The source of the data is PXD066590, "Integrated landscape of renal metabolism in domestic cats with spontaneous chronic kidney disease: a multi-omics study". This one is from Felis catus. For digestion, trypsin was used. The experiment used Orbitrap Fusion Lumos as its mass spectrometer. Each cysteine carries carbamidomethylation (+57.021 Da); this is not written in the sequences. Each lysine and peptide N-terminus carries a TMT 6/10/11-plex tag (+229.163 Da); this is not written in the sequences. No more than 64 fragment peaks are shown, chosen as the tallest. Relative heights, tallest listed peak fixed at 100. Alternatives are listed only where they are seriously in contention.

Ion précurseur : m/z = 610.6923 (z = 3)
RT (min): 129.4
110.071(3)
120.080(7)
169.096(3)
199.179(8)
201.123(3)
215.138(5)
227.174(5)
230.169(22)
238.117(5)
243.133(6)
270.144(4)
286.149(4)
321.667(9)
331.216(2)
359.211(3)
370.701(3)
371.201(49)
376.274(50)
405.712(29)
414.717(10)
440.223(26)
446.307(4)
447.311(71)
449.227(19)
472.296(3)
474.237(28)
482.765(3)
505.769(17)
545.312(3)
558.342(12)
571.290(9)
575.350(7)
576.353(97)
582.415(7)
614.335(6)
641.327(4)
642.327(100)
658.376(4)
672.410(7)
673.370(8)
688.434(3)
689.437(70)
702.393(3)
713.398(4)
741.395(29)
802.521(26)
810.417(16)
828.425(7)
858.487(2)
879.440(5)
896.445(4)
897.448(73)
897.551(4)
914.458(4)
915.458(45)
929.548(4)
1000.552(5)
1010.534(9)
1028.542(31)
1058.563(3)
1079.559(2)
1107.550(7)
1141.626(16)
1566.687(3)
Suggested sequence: EDPAVSSLLIEAK
Match confidence: high, 99%
Modified residues: only the fixed ones
Molecular formula: C76[13C]8H142N16[15N]2O26
Monoisotopic mass: 1829.0552 Da
Precursor mass error: -0.1 ppm
Bond coverage: 12 of 12
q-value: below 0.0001
Source protein: Glutathione-dependent dehydroascorbate reductase (GSTO1, A0ABI7VZF3)
Protein's organism: Felis catus
Observed mass: 1829.055 Da
Residues whose order the peaks leave open: none
Peak annotations:
169.096  internal PA
199.179  internal LL-CO
201.123  internal SL
215.138  internal IE-CO
227.174  internal LL
230.169  whole tag
243.133  internal IE
331.216  a1
359.211  b1
376.274  y1
447.311  y2
474.237  b2
558.342  y3-H2O
571.290  b3
576.353  y3
614.335  a4
642.327  b4
672.410  y4-NH3
689.437  y4
713.398  a5
741.395  b5
802.521  y5
810.417  b6-H2O
828.425  b6
897.448  b7-H2O
915.458  b7
1000.552  a8
1010.534  b8-H2O
1028.542  b8
1141.626  b9